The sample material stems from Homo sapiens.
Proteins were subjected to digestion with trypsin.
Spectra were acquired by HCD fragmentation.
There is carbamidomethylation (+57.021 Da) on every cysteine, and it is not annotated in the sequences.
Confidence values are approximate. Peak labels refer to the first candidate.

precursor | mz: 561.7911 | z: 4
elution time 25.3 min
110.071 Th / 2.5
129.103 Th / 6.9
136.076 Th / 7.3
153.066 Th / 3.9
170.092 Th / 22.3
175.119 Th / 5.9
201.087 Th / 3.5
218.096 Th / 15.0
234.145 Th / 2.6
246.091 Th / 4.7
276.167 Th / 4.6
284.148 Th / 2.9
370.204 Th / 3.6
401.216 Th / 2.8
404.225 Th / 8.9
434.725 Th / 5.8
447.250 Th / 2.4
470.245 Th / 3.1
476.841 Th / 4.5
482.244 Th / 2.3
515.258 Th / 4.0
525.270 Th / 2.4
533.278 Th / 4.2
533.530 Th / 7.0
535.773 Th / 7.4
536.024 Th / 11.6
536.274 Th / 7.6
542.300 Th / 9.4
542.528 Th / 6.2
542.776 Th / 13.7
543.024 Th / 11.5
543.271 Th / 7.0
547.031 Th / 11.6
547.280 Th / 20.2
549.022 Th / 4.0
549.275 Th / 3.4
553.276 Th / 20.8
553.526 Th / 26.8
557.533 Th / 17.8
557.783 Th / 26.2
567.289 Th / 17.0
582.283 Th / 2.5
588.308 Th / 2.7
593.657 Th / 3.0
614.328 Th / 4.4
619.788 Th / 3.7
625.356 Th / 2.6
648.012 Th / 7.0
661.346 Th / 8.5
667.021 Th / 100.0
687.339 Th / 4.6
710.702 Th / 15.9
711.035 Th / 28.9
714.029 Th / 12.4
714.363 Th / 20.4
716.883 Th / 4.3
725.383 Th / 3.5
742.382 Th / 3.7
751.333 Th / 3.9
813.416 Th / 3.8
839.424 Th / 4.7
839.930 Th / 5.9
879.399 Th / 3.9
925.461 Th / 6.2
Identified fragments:
667.021 → y16+++
711.035 → y17+++ 13C
557.783 → precursor-NH3++++ 13C
547.280 → y9-H2O++
557.533 → precursor-NH3++++
567.289 → y4
710.702 → y17+++
218.096 → a2
404.225 → y3
136.076 → imm Y
648.012 → y15+++
533.530 → y17++++ 13C
175.119 → y1
839.930 → b14++ 13C
839.424 → b14++
246.091 → b2
276.167 → y2
533.278 → y17++++
549.275 → y4-H2O
593.657 → y14+++
284.148 → y4++
Candidates, best first:
1) NMGYVQQRRESSLKYQTR | probable, 90%
Formula: C94H154N32O30S | Calculated mass: 2243.1229 Da | Precursor error: +5.5 ppm | Matched intensity: 51% | Protein: Mitotic checkpoint protein BUB3 (BUB3, O43684) | Taxon: Homo sapiens | Observed mass: 2243.135 Da | Order not shown by the fragments: V5-K14